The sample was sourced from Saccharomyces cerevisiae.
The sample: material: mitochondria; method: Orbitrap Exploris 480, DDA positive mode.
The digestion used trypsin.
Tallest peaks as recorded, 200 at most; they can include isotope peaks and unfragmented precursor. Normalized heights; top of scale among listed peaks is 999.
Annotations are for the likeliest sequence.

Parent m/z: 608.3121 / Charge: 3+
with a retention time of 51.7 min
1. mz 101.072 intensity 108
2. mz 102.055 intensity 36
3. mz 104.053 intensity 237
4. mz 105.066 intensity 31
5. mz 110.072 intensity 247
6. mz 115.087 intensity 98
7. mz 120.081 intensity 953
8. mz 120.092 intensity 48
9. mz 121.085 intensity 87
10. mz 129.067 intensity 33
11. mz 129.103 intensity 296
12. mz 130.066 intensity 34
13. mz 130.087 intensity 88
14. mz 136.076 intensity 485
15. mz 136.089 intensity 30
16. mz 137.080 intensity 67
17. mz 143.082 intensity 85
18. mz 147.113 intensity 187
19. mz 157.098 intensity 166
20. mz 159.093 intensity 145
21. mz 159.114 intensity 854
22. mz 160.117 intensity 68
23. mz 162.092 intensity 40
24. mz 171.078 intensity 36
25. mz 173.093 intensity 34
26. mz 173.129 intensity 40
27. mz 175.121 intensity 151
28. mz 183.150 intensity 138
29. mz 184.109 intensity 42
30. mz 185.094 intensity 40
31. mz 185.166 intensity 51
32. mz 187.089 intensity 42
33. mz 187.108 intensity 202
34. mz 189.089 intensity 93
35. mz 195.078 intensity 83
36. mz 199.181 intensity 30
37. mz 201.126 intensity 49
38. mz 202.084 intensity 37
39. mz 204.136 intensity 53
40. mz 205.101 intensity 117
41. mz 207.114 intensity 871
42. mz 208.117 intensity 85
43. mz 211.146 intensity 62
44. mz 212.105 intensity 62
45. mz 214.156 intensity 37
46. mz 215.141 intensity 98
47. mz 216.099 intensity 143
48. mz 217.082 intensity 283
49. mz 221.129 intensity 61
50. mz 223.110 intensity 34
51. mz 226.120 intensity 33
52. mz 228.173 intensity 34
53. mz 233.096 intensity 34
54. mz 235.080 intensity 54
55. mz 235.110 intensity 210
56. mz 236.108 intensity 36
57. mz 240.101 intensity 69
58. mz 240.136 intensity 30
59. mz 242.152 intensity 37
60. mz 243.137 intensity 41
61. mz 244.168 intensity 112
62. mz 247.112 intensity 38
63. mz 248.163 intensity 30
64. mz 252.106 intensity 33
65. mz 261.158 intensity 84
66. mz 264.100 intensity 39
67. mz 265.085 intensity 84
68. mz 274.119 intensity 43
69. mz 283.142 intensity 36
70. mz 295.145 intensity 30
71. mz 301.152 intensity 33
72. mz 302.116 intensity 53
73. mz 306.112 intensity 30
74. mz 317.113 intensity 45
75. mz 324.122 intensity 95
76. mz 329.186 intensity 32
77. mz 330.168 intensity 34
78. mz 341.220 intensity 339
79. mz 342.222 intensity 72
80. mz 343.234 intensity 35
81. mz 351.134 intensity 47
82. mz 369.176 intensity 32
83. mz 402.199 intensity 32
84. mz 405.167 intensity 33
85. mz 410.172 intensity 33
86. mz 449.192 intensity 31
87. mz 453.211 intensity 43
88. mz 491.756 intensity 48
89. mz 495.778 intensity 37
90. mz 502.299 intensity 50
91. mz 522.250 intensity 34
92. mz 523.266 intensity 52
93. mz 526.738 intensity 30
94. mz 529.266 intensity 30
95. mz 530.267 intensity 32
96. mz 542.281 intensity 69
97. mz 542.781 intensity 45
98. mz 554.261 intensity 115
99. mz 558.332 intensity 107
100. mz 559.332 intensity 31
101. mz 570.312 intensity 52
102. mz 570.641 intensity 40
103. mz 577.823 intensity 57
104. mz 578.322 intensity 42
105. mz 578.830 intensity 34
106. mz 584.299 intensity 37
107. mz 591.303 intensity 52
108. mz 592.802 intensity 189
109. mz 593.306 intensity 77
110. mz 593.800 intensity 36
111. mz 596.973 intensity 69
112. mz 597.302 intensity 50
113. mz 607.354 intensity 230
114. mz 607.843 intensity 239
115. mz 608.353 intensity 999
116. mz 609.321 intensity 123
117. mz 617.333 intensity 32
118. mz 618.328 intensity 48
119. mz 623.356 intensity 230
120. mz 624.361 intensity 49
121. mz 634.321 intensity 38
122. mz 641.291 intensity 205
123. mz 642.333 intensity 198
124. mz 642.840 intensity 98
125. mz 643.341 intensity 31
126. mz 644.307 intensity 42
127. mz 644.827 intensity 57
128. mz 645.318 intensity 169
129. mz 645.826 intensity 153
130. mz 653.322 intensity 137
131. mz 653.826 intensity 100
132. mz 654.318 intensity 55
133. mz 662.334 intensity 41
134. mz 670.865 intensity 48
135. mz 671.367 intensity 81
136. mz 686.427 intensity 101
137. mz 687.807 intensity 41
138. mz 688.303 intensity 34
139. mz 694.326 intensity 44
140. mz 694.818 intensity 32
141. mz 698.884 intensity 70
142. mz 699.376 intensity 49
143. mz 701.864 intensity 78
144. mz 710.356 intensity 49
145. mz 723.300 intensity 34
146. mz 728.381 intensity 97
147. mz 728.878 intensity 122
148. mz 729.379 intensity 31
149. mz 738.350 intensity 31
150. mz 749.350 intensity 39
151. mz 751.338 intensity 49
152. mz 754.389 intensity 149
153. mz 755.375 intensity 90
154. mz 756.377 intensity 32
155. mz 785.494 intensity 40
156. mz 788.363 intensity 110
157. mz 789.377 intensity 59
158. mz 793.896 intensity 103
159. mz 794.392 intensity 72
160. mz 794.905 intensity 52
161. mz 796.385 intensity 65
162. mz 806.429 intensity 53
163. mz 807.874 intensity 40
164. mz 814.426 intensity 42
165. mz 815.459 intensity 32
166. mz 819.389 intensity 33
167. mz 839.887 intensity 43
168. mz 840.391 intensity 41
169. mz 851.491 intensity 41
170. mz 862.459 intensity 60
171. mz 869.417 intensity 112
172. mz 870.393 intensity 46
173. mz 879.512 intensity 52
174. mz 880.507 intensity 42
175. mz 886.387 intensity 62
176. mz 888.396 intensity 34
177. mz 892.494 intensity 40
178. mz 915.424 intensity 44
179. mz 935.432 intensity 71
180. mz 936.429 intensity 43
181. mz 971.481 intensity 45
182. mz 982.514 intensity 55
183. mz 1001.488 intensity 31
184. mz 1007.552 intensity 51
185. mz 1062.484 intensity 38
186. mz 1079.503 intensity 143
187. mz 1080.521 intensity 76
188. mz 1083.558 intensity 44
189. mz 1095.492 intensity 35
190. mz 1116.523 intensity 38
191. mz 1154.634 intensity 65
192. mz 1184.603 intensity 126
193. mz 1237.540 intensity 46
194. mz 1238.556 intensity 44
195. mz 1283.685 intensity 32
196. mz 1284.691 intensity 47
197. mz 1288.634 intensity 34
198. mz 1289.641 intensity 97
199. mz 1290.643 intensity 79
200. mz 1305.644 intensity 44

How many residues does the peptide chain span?
16 residues long.

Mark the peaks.
mz,ion
101.072,immonium Q
110.072,immonium H
129.103,y1-H2O
130.087,y1-NH3
147.113,y1
184.109,a2
195.078,b2-NH3
212.105,b2
243.137,y4-NH3++
261.158,y2
410.172,b4-NH3
491.756,y8++
502.299,y4
523.266,b5-NH3
542.281,y9++
542.781,y9++ isotope
584.299,y10-NH3++
592.802,y10++
593.306,y10++ isotope
617.333,y5
642.333,y11++
642.840,y11++ isotope
643.341,y11++ 2nd isotope
698.884,y12++
754.389,y6
806.429,y14++
869.417,y7
982.514,y8
1083.558,y9
1184.603,y10
1283.685,y11
1284.691,y11 isotope

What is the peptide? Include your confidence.
NPSQIVTTLDHDIQNK
Match probability: 99%